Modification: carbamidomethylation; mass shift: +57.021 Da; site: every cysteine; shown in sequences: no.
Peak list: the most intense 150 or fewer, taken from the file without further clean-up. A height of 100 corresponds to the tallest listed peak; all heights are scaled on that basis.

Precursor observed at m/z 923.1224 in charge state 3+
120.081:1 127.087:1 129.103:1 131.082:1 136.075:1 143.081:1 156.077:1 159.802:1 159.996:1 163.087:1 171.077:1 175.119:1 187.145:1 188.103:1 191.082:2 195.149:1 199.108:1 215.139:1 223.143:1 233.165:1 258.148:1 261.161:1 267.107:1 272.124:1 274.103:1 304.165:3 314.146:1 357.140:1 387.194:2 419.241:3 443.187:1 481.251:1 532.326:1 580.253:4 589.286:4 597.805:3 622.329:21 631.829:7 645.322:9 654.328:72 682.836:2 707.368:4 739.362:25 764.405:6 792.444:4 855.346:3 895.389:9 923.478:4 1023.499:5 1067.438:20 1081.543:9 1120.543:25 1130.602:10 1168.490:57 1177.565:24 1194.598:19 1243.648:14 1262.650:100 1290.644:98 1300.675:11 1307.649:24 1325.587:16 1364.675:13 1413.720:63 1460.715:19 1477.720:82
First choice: GPP[Oxidation]GRP[Oxidation]GLP[Oxidation]GADGLP[Oxidation]GP[Oxidation]P[Oxidation]GTMLM[Oxidation]LPFR (35%)
Observed mass: 2766.345 Da
Marked peaks:
imm(F): 120.081
a2: 127.087
int. P[Oxidation]G-CO: 143.081
int. P[Oxidation]G: 171.077
y1: 175.119
int. P[Oxidation]GT: 272.124
int. P[Oxidation]GAD: 357.140
y3: 419.241
b5: 481.251
y4: 532.326
b13(2+): 589.286
y10(2+): 597.805
y11-CH4SO(2+): 622.329
y11-H2O(2+): 645.322
y11(2+): 654.328
y12(2+): 682.836
y13-CH4SO(2+): 707.368
y13(2+): 739.362
b8: 764.405
y6: 792.444
b12: 1120.543
y10-CH4SO: 1130.602
b13: 1177.565
y10: 1194.598
y11-CH4SO: 1243.648
a14: 1262.650
b14: 1290.644
y12-CH4SO: 1300.675
y11: 1307.649
y12: 1364.675
y13-CH4SO: 1413.720
b16: 1460.715
y13: 1477.720

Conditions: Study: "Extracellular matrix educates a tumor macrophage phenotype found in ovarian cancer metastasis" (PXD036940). Sample organism: Homo sapiens. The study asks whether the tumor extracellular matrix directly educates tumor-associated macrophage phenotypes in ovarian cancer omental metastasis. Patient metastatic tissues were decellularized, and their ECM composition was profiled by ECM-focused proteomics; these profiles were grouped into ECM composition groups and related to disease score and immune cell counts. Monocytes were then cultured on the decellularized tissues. Recorded for this sample: clinical group: ovarian cancer metastasis; extract: ECM enrichment, urea solubilization, trypsin digest. Proteins were digested with trypsin. The instrument in this experiment was Q Exactive.